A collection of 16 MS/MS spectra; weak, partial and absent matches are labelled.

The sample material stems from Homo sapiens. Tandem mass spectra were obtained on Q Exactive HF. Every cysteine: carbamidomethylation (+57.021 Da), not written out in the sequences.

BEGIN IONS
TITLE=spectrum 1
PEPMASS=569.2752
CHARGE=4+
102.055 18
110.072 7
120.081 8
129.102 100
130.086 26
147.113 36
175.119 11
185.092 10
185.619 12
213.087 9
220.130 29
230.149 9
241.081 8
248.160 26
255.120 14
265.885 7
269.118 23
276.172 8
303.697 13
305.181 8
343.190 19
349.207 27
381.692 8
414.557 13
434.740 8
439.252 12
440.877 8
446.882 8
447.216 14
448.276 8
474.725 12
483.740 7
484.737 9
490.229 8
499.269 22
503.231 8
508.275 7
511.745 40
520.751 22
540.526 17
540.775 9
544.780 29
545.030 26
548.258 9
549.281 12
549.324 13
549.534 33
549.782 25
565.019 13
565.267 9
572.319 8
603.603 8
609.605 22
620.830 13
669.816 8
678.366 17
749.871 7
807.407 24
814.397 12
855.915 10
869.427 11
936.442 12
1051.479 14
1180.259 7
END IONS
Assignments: none made
What it could be: no reliable match

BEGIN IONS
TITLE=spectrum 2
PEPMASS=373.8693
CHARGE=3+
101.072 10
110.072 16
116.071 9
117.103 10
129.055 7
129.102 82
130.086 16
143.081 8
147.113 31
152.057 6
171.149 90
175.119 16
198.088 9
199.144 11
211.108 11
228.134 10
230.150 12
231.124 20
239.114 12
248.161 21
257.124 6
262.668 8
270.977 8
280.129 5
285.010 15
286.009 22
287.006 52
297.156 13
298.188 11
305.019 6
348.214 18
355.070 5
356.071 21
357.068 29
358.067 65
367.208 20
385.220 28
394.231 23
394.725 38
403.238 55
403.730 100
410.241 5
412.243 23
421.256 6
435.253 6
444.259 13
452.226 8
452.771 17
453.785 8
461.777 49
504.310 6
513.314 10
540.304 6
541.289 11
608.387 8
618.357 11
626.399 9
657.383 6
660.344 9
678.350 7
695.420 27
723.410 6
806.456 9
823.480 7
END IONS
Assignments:
a2 171.149
y1-H2O 129.102
y8-H3PO4(2+) 461.777
y1 147.113
y3 385.220
y6-H3PO4 695.420
y7-H3PO4(2+) 412.243
y2 248.161
y3-H2O 367.208
y6-H3PO4(2+) 348.214
imm(H) 110.072
y1-NH3 130.086
y2-H2O 230.150
b2 199.144
imm(Q) 101.072
y4 513.314
y5 626.399
y2-NH3(2+) 116.071
y7-H2O(2+) 452.226
y5-H2O 608.387
y7-H3PO4 823.480
What it could be:
1. VVQS[+79.9663]IKHTK (confidence 99%)

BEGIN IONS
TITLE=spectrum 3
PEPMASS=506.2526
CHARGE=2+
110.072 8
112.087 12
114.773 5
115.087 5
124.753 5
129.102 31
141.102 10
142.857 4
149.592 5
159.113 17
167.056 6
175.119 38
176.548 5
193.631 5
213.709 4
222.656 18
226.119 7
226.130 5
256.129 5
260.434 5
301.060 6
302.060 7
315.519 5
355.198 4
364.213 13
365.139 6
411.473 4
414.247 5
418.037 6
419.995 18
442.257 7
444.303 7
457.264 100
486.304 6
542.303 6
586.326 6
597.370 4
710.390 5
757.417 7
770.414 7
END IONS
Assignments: none made
What it could be: not identified

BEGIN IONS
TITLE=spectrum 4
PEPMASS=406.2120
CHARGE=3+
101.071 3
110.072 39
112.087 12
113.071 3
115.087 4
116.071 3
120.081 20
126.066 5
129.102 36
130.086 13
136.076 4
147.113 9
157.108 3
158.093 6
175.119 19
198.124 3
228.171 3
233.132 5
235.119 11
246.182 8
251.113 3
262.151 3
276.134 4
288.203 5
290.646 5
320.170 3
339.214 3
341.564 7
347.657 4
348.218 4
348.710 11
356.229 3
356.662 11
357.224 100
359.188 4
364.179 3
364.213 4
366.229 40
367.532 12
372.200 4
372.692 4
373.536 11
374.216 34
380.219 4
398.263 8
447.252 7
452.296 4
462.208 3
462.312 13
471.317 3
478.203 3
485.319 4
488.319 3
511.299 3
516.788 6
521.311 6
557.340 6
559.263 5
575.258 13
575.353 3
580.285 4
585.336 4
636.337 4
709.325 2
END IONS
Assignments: none made
What it could be: unassigned

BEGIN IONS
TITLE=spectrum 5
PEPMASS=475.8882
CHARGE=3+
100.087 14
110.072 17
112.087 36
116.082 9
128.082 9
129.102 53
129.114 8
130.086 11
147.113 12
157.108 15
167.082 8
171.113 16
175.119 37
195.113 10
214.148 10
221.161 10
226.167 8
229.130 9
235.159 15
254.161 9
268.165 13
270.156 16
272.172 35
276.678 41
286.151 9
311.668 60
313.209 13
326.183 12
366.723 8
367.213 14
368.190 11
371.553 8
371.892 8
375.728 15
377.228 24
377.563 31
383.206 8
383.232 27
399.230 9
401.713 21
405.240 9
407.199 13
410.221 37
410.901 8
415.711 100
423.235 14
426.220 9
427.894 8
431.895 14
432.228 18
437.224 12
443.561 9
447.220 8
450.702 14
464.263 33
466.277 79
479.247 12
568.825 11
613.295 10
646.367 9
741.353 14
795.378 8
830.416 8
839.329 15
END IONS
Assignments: none made
What it could be: no reliable match

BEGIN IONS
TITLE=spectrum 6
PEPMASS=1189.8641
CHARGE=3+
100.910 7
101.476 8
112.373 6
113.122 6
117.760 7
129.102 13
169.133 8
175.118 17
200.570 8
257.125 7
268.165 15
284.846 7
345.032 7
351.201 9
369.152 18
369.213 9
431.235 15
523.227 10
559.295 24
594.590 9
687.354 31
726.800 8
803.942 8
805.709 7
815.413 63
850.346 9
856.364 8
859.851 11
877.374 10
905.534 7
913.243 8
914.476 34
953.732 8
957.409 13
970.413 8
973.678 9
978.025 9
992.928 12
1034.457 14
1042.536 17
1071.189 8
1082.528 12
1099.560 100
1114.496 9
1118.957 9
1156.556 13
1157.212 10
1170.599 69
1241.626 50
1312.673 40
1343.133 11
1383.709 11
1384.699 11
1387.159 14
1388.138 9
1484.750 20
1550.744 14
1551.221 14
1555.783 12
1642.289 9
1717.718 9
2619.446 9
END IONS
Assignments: none made
What it could be: no peptide assigned

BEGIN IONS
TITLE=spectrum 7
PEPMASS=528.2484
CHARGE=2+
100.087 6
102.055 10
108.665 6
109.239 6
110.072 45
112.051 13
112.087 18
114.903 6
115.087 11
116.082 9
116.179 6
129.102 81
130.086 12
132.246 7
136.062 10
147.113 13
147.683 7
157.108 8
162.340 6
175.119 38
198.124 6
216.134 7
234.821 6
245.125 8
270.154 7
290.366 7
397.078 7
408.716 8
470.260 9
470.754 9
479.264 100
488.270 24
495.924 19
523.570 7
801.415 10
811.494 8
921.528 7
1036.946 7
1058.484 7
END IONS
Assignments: none made
What it could be: unidentified

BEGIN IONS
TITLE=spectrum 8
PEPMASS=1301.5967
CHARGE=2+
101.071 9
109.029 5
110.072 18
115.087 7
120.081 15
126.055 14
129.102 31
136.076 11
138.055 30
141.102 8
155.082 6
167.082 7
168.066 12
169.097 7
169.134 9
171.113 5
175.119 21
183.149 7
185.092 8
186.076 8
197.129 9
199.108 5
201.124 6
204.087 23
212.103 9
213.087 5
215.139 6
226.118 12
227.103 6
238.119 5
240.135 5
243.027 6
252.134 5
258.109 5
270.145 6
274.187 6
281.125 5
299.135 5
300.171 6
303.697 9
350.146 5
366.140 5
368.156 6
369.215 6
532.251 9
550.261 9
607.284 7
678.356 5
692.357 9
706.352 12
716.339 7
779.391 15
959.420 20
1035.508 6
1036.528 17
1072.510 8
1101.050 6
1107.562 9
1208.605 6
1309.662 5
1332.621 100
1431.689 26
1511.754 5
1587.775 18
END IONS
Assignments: none made
What it could be: no peptide assigned

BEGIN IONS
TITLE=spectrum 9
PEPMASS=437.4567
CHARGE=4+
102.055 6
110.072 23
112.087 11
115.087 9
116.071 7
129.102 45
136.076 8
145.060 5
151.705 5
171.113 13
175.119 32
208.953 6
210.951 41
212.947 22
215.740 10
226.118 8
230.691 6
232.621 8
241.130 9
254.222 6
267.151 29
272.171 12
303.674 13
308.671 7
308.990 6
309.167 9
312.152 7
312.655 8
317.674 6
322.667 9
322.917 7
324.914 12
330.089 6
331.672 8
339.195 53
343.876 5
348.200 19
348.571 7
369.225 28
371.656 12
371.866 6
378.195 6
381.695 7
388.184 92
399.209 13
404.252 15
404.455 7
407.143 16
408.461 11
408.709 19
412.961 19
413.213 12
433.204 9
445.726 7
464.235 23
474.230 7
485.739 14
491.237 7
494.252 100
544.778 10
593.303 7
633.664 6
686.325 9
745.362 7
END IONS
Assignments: none made
What it could be: not identified

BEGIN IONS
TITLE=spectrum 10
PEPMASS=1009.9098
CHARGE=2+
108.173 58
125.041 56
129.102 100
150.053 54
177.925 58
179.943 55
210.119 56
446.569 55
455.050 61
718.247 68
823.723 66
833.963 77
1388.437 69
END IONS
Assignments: none made
What it could be: not identified

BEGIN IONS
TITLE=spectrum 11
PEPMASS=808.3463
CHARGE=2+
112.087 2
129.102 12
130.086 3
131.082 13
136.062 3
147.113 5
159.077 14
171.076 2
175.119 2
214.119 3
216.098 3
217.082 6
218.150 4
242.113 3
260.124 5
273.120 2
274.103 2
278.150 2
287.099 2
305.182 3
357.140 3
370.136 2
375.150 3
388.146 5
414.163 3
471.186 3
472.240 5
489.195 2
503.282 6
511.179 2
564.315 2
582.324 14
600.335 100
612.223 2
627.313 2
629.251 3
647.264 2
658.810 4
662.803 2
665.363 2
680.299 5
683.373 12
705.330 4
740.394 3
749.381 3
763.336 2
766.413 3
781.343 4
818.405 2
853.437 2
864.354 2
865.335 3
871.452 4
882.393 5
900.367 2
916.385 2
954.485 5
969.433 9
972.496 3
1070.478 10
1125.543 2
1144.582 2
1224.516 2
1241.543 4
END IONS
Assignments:
y6 600.335
b2 159.077
y6-H2O 582.324
a2 131.082
y1-H2O 129.102
y7-H3PO4 683.373
y10 1070.478
y9 969.433
y5 503.282
int(TD) 217.082
y8 882.393
b3 260.124
int(TDGN) 388.146
y1 147.113
y2 218.150
y12 1241.543
y7 781.343
y9-H3PO4 871.452
b7-H2O 629.251
y10-H3PO4 972.496
b4-H2O 357.140
b5-H2O 414.163
b4 375.150
int(NT) 216.098
y1-NH3 130.086
b3-H2O 242.113
y3 305.182
b7 647.264
y12-NH3 1224.516
y7-H2O 763.336
int(DGN) 287.099
int(TDG) 274.103
int(GNT) 273.120
What it could be:
1. SATDGNTSTT[+79.9663]PPTSAK (confidence 95%)

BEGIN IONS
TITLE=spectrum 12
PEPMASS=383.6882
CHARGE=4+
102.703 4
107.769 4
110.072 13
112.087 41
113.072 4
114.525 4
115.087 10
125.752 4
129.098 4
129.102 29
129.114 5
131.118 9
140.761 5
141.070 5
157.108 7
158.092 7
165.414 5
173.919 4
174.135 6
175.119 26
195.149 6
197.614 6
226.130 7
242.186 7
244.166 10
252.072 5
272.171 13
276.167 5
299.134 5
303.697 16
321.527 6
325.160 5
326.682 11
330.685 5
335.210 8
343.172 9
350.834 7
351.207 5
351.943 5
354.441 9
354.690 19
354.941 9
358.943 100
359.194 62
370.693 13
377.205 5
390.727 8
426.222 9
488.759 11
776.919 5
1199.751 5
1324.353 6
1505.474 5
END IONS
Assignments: none made
What it could be: not identified

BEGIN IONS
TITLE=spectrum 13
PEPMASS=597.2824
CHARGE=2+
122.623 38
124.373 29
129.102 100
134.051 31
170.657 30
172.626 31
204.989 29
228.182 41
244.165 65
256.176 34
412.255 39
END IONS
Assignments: none made
What it could be: unassigned

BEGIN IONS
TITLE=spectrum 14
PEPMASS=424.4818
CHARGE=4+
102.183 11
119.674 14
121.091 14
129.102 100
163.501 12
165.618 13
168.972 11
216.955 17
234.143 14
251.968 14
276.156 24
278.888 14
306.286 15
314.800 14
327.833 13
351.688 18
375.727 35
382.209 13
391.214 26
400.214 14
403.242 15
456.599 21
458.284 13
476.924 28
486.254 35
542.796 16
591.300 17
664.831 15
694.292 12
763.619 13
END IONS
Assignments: none made
What it could be: no confident match

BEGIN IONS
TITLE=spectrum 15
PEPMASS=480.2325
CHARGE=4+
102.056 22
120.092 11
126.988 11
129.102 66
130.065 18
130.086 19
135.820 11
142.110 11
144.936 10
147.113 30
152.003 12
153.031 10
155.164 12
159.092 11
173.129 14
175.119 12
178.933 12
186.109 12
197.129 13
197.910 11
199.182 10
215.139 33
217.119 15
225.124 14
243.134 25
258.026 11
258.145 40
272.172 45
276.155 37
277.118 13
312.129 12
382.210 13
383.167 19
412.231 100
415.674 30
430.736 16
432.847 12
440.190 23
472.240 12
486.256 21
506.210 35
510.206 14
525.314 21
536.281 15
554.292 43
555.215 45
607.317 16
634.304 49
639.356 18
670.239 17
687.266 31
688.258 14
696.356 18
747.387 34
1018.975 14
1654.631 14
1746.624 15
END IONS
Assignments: none made
What it could be: unassigned

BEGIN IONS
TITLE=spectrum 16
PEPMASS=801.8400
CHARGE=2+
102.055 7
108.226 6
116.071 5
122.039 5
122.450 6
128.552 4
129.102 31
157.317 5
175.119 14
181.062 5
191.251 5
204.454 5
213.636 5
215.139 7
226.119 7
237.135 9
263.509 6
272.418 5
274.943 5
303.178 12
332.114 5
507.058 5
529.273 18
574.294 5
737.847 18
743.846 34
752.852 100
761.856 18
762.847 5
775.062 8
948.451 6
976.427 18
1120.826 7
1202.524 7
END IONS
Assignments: none made
What it could be: not identified